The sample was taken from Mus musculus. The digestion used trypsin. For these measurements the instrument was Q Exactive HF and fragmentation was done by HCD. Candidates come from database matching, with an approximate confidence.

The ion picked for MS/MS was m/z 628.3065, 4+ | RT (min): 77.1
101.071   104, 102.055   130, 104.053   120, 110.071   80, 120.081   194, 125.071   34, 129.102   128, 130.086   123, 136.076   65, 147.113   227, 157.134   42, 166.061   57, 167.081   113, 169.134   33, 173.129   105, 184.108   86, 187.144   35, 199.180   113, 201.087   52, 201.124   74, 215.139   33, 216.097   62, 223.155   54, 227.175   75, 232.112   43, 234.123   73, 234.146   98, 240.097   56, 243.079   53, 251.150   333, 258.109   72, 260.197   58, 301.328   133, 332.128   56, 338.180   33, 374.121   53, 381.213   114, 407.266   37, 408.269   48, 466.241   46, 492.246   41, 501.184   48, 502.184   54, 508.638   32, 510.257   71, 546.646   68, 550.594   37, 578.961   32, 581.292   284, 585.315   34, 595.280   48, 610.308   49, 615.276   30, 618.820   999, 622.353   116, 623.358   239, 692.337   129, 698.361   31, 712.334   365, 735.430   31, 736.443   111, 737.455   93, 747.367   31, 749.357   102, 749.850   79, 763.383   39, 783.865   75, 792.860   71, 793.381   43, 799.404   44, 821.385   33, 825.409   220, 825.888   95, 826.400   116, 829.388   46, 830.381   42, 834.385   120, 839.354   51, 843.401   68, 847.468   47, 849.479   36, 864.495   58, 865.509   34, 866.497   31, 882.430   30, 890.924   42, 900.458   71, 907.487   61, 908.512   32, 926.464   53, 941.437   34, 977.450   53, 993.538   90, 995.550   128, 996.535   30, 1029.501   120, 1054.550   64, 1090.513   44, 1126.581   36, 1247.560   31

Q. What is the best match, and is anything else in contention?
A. LHSQEEDFRLQNSTLMAEFSK, 99%

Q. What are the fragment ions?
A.
ion	m/z
imm Q	101.071
imm E	102.055
imm M	104.053
imm H	110.071
imm F	120.081
y(1)-H2O	129.102
y(1)-NH3	130.086
y(1)	147.113
a(2)	223.155
y(2)	234.146
b(2)	251.150
internal MAE	332.128
b(3)	338.180
internal EED	374.121
y(3)	381.213
b(4)	466.241
y(4)-H2O	492.246
y(4)	510.257
y(5)	581.292
b(5)	595.280
b(11)^2+	692.337
y(6)	712.334
b(12)^2+	749.357
b(13)-H2O^2+	783.865
y(7)	825.409
b(14)-H2O^2+	834.385
b(7)	839.354
b(14)^2+	843.401
b(15)-H2O^2+	890.924
y(8)	926.464

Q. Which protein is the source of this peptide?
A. GRIP1-associated protein 1 (Gripap1, Q8VD04), residues 82 to 102.

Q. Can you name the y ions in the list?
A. y1, y2, y3, y4, y5, y6, y7 and y8.

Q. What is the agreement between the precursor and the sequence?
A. +2.4 ppm, based on a calculated m/z of 628.3050.

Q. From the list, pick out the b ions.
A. b2, b3, b4, b5, b7, b11, b12 and b14.